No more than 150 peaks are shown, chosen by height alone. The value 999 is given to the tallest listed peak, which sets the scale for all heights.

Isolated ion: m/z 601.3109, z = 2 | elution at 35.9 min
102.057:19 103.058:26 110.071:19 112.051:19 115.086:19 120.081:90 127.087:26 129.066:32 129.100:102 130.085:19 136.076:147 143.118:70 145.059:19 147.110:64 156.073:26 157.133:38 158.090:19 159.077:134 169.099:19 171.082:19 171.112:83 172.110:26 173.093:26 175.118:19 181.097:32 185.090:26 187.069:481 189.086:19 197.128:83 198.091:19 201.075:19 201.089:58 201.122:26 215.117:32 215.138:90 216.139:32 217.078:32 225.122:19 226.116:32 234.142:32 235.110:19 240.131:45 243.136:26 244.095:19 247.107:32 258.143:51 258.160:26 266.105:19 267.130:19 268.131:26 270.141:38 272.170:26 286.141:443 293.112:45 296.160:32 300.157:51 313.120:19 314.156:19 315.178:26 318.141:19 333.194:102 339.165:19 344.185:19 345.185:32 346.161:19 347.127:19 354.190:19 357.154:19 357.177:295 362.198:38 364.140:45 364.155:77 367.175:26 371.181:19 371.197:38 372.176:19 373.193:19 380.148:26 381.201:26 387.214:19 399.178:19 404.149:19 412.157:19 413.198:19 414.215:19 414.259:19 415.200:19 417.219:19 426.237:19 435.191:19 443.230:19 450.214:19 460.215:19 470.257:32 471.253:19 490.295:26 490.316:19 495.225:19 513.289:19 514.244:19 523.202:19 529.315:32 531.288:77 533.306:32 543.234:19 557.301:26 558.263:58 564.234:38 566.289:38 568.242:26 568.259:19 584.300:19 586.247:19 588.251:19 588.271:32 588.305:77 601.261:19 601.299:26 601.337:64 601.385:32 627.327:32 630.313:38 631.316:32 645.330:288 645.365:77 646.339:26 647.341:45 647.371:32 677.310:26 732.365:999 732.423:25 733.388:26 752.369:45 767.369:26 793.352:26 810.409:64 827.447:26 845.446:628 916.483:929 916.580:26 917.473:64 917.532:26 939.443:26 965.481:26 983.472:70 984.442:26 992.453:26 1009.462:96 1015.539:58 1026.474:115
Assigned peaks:
732.365: y_7
916.483: y_9
845.446: y_8
187.069: b_2
286.141: b_3
357.177: b_4
645.330: y_6
159.077: a_2
129.100: y_1-H2O
333.194: y_2
171.112: internal AV
531.288: y_4
588.305: y_5
143.118: internal AV-CO
147.110: y_1
1015.539: y_10
258.143: a_3
470.257: b_5
627.327: y_6-H2O
201.122: internal LS
268.131: b_3-H2O
315.178: y_2-H2O
557.301: b_6
646.339: y_6+i
827.447: y_8-H2O
130.085: y_1-NH3
145.059: internal SG
339.165: b_4-H2O
414.215: y_8-H2O^2
Likeliest peptide: DAVALSGGPTWK
Conf.: 0.90
Modified residues: none
Elemental formula: C54H84N14O17
Theoretical neutral mass: 1200.6139 Da
Mass error: -5.5 ppm
Share of listed intensity explained: 57%
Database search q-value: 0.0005
From protein: Peroxidase (LOC115723402, A0A803NKV4)
Stretches of unproven order: D1-A2, P9-T10

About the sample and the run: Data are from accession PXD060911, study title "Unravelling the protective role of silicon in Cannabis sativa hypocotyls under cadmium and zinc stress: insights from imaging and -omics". The sample is from Cannabis sativa. The study asks how cadmium and zinc stress affect bast fibre formation in young hemp hypocotyls, and whether silicon protects against them. Plants were grown as control, silicon alone, cadmium, cadmium plus silicon, zinc, and zinc plus silicon, with 4 biological replicates each. Hypocotyl cell wall proteins were extracted in fractions and analysed by proteomics alongside microscopy. Recorded for this sample: material: hypocotyl; treatment: cadmium + silicon. Cleavage enzyme: trypsin. Instrument: TripleTOF 6600, CID.